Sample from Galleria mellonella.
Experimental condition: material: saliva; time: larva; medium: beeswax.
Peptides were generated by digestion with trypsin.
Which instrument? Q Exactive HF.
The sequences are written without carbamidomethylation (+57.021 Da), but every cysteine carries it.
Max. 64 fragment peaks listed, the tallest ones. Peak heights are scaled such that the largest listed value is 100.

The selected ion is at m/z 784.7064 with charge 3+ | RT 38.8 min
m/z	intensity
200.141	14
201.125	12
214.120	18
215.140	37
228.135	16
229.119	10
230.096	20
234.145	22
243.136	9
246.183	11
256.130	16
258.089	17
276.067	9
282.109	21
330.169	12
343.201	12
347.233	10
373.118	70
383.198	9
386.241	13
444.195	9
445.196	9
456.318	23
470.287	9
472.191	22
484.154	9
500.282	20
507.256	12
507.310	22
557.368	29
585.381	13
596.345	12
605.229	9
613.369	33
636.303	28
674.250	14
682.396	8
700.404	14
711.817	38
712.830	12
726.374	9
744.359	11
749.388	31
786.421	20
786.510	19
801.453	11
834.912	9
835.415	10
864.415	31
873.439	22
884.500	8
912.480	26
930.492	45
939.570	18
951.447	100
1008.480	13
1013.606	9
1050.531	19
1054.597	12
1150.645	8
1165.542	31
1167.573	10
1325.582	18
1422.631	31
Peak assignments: int(LN-28) = 200.14; int(LS) = 201.13; int(IE-28) = 215.14; int(LN) = 228.14; int(DI) = 229.12; int(PC-28) = 230.10; y2 = 234.15; int(IE) = 243.14; b3-17 = 256.13; int(PC) = 258.09; int(CD) = 276.07; y3 = 347.23; int(PCD) = 373.12; b4 = 386.24; int(SDIE) = 445.20; b5 = 500.28; y4 = 507.26; b6-17 = 596.35; b6 = 613.37; y5 = 636.30; int(PCDVSD) = 674.25; b7-18 = 682.40; b7 = 700.40; y12^2+ = 711.82; y6 = 749.39; b8 = 801.45; y7 = 864.42; b9-18 = 912.48; b9 = 930.49; y8 = 951.45; y10 = 1165.54; y11 = 1325.58; y12 = 1422.63
Proposed sequence: GSKLNLSTEPCDVSDIECISK (very strong)
Modified residues: only the fixed ones; Calculated mass: 2351.0985 Da; Precursor mass error: -0.5 ppm; Bonds covered: 15 of 20; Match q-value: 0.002; Order not fixed by the main ion series: G1-L4, D12-V13, S20-K21